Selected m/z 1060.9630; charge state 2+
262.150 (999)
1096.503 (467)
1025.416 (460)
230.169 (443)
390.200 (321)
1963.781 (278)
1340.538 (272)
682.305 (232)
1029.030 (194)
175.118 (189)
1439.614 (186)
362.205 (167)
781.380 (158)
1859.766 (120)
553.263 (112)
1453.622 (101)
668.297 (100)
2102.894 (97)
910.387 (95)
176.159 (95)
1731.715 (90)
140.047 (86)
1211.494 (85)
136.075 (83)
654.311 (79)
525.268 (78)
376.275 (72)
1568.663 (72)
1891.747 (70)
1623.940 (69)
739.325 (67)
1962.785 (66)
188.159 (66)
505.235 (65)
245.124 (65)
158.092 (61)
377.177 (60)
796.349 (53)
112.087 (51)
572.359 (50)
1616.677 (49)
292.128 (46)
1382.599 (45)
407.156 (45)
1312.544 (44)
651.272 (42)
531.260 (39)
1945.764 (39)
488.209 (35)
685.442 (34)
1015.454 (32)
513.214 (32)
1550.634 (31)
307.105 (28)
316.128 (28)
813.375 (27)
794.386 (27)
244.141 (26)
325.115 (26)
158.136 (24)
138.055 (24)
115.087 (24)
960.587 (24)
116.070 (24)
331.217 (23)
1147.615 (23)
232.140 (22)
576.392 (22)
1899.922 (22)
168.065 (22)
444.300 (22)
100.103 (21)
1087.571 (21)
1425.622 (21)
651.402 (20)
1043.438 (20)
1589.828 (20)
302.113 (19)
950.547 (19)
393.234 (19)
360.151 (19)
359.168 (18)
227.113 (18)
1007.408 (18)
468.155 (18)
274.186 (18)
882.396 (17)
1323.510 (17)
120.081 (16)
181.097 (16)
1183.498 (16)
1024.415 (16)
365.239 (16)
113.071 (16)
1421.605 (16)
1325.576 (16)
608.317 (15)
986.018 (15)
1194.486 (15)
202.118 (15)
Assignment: (+229.16)-C(+57.02)YEGGNDWEIYQDSR (confidence 99%)
Error: +0.3 ppm | Share of listed intensity explained: 74% | Bond coverage: 14 of 14 | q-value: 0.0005 | Precursor neutral mass: 2119.911 Da
Fragment annotation: 175.118 [y1], 262.150 [y2], 377.177 [y3], 505.235 [y4], 668.297 [y5], 781.380 [y6], 1096.503 [y8], 1325.576 [y10], 1382.599 [y11], 1439.614 [y12], 1568.663 [y13], 1731.715 [y14], 390.200 [b1], 553.263 [b2], 682.305 [b3], 739.325 [b4], 796.349 [b5], 910.387 [b6], 1025.416 [b7], 1211.494 [b8], 1340.538 [b9], 1453.622 [b10], 1616.677 [b11], 1859.766 [b13], 158.092 [y1-NH3], 244.141 [y2-H2O], 245.124 [y2-NH3], 359.168 [y3-H2O], 360.151 [y3-NH3], 488.209 [y4-NH3], 651.272 [y5-NH3], 1421.605 [y12-H2O], 1550.634 [y13-H2O], 1007.408 [b7-H2O], 1323.510 [b9-NH3], 362.205 [a1], 525.268 [a2], 654.311 [a3], 882.396 [a6], 1183.498 [a8], 1312.544 [a9], 1425.622 [a10], 292.128 [internal YQ], 302.113 [internal DW], 316.128 [internal WE], 407.156 [internal YQD], 112.087 [R-NH3 immonium], 136.075 [Y immonium], 230.169 [tag ion]

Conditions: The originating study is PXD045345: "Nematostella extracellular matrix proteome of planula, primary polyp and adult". The sample is from Nematostella vectensis. Sample conditions: material: decellularized mesoglea (extracellular matrix). The digesting enzyme was trypsin. MS/MS acquired on Q Exactive.